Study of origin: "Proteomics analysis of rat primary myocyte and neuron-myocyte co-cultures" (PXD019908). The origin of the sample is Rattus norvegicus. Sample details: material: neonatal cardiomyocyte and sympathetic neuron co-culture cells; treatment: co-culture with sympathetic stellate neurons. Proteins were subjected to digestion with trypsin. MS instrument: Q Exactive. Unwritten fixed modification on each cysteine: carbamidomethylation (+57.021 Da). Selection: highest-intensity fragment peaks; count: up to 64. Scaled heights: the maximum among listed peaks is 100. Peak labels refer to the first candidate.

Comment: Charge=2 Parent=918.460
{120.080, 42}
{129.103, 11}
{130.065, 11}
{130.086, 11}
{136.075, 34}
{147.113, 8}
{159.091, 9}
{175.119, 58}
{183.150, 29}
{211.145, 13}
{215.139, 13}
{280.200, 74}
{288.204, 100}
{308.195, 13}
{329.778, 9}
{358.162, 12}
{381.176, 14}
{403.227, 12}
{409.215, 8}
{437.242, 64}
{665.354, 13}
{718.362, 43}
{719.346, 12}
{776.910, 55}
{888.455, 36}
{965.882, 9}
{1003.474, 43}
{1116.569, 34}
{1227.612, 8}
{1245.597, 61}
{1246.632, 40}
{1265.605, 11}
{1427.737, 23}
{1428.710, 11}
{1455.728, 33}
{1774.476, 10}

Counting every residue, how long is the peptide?
Residues: 16.

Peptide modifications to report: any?
Yes, report cyclisation to pyroglutamate on the N-terminus.

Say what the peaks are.
m/z 175.119: y1+
m/z 288.204: y2+
m/z 403.227: y3+
m/z 718.362: y5+
m/z 888.455: y7+
m/z 1003.474: y8+
m/z 1116.569: y9+
m/z 1245.597: y10+
m/z 1455.728: y12+
m/z 776.910: y13++
m/z 381.176: b4+
m/z 1227.612: y10-H2O+
m/z 183.150: int(PI-CO)
m/z 211.145: int(PI)
m/z 308.195: int(PPI)
m/z 358.162: int(ELD)
m/z 159.091: W immonium

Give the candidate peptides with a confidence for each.
(-17.03)-QATPPIELDAVWEDIR
Certainty: very high, 99%

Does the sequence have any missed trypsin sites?
None.

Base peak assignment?
The identity of the m/z 288.204 peak is y2+: the last 2 residues (IR), charge 1+.

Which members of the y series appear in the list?
y1, y2, y3, y5, y7, y8, y9, y10, y12 and y13.

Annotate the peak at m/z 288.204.
The ion y2+ accounts for m/z 288.204: the last 2 residues (IR), charge 1+.